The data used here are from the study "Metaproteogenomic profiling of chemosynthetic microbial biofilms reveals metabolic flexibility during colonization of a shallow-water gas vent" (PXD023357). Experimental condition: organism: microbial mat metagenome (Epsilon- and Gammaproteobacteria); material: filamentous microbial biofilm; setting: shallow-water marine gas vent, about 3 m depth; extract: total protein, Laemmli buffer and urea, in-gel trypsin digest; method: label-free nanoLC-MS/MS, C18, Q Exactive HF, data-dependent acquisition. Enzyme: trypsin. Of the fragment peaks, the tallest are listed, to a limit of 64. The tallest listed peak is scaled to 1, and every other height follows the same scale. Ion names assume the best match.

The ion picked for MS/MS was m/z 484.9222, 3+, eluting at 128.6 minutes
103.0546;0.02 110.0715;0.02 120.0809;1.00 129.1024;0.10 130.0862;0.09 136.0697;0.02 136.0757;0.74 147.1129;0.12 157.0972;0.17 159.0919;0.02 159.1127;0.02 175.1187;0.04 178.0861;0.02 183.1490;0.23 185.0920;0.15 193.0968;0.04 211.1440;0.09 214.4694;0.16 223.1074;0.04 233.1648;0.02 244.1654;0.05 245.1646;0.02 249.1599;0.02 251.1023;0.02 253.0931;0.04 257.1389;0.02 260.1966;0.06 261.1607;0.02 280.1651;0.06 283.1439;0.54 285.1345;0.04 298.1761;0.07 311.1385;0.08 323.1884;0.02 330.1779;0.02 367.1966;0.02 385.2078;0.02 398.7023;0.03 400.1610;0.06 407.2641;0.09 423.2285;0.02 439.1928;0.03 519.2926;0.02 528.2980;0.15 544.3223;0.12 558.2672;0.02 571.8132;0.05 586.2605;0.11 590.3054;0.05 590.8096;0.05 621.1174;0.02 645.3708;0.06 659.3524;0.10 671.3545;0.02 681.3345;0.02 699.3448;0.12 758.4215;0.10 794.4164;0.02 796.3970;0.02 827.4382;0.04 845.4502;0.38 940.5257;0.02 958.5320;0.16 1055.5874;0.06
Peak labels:
  110.07 immonium H
  120.08 immonium F
  129.10 y1-H2O
  130.09 y1-NH3
  136.08 immonium Y
  147.11 y1
  157.10 SP-CO internal
  183.15 PL-CO internal
  185.09 SP internal
  211.14 PL internal
  223.11 YS-CO internal
  233.16 FL-CO internal
  251.10 YS internal
  253.09 DH internal
  257.14 HF-CO internal
  260.20 y2
  261.16 FL internal
  280.17 SPL-H2O internal
  283.14 a2
  285.13 HF internal
  298.18 SPL internal
  311.14 b2
  330.18 y5^2
  385.21 SPLS internal
  400.16 DHF internal
  407.26 y3
  423.23 y7^2
  439.19 SVDH internal
  519.29 y9-H2O^2
  528.30 y9^2
  544.32 y4
  571.81 y10^2
  659.35 y5
  758.42 y6
  794.42 b7
  827.44 y7-H2O
  845.45 y7
  940.53 y8-H2O
  958.53 y8
  1055.59 y9
Best hit: FYSPLSVDHFLK, 0.99
PTMs: none | Theoretical neutral mass: 1451.7449 Da | Precursor error: -0.1 ppm | Cleavages seen: 10 of 11 | Neutral mass: 1451.745 Da | Residues the ladder does not order: F1-Y2